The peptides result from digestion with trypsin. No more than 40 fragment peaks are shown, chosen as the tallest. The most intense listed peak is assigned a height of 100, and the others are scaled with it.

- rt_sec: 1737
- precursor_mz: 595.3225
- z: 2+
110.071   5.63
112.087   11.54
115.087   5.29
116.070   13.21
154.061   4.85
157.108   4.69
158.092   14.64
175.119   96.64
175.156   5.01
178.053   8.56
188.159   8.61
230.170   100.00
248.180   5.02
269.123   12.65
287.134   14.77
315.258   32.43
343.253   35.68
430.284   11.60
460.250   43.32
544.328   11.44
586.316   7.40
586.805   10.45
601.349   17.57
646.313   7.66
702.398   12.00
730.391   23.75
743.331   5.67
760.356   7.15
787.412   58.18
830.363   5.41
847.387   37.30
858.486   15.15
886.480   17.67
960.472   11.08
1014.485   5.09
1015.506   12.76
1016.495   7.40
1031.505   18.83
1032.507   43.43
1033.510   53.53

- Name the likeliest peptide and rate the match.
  {"[TMT6plex]-ISNGEGVER": 0.99}

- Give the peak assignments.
  175.12 is y1 +R | 460.25 is y4 +GVE | 646.31 is y6 +GE | 760.36 is y7 +N | 847.39 is y8 +S | 343.25 is b1 +[TMT6plex]-I | 430.28 is b2 +S | 544.33 is b3 +N | 601.35 is b4 +G | 730.39 is b5 +E | 787.41 is b6 +G | 886.48 is b7 +V | 157.11 is y1-H2O | 158.09 is y1-NH3 | 287.13 is y2-NH3 | 743.33 is y7-NH3 | 830.36 is y8-NH3 | 315.26 is a1 | 702.40 is a5 | 858.49 is a7 | 586.32 is prec-H2O++ | 586.81 is prec-NH3++ | 112.09 is imm R-NH3 | 230.17 is whole tag